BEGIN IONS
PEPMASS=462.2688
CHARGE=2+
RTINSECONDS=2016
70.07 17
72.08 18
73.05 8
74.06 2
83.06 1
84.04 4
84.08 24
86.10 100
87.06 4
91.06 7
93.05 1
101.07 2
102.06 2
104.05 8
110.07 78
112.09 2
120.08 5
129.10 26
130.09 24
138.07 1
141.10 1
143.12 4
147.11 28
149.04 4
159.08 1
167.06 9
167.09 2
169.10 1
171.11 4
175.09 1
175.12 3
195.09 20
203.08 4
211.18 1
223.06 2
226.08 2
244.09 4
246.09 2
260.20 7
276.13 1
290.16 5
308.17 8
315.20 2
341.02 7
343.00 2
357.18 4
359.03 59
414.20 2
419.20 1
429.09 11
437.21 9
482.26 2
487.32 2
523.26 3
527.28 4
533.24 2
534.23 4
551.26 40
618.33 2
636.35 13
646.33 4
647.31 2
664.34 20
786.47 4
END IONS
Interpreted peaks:
imm(E-H2O) 84.04
imm(K-NH3) 84.08
imm(L/I) 86.10
imm(N) 87.06
imm(E) 102.06
imm(H) 110.07
y(1)-H2O 129.10
y(1)-NH3 130.09
int GI-CO 143.12
y(1) 147.11
a(2) 167.09
int GI 171.11
b(2) 195.09
int EN-H2O 226.08
int EN 244.09
y(2) 260.20
b(5)++ 276.13
b(3)-H2O 290.16
b(3) 308.17
int IEN 357.18
int GIEN 414.20
b(4)-H2O 419.20
b(4) 437.21
y(4) 487.32
a(5) 523.26
b(5)-H2O 533.24
b(5)-NH3 534.23
b(5) 551.26
a(6) 636.35
b(6)-H2O 646.33
b(6)-NH3 647.31
b(6) 664.34
y(7) 786.47
Candidate: HGIENLLK
Probability: 99%
Calculated monoisotopic mass: 922.5236 Da; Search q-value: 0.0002; Precursor neutral mass: 922.523 Da

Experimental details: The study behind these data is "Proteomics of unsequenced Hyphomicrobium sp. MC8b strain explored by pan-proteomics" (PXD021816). The origin of the sample is Hyphomicrobium sp. MC8b. Differential label-free shotgun proteomics of the unsequenced dichloromethane-degrading bacterium Hyphomicrobium sp. MC8b grown with dichloromethane or methanol as sole carbon source (five biological replicates each in the study), searched against a pan-proteome database of 13 Hyphomicrobium genomes. The aim was to identify proteins needed for dichloromethane degradation, notably the DcmA dehalogenase. Recorded for this sample: strain: MC8b; material: cells; medium: mineral minimal medium; time: exponential phase; genome: PRJEB40967. Proteins were subjected to digestion with trypsin. Data acquired on Q Exactive HF.